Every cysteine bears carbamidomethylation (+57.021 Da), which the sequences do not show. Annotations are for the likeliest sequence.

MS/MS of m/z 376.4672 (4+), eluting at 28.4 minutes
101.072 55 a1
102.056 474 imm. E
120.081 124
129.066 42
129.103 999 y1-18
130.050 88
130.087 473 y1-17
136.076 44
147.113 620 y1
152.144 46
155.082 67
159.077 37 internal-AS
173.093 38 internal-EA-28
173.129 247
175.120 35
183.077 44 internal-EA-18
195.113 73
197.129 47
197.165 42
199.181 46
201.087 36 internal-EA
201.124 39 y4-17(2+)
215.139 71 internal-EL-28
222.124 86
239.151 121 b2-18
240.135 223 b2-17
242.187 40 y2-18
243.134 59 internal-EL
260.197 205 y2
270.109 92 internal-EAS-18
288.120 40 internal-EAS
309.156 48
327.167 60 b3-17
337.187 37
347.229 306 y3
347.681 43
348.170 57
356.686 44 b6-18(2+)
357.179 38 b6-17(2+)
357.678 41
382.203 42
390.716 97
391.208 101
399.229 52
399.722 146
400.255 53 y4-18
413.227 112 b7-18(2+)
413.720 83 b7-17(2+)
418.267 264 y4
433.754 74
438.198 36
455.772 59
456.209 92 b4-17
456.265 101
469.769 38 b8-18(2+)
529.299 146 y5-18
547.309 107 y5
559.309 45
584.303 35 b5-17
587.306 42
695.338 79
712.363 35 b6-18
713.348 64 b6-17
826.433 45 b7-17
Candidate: QKSEKELLEASLK - strong, 90%
PTMs: none | Chemical formula: C65H115N17O23 | Theoretical neutral mass: 1501.8352 Da | Intensity explained: 71% | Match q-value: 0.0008 | Protein match: Carboxylic ester hydrolase (LOC100050685, A0A9L0SFT5)

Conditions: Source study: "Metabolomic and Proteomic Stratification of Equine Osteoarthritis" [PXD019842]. Derived from Equus caballus. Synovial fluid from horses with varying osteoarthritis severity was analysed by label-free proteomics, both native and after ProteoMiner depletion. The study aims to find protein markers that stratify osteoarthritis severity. Sample conditions: material: synovial fluid; extract: native (no depletion). Protein digestion was performed with trypsin. The spectra were recorded on Q Exactive.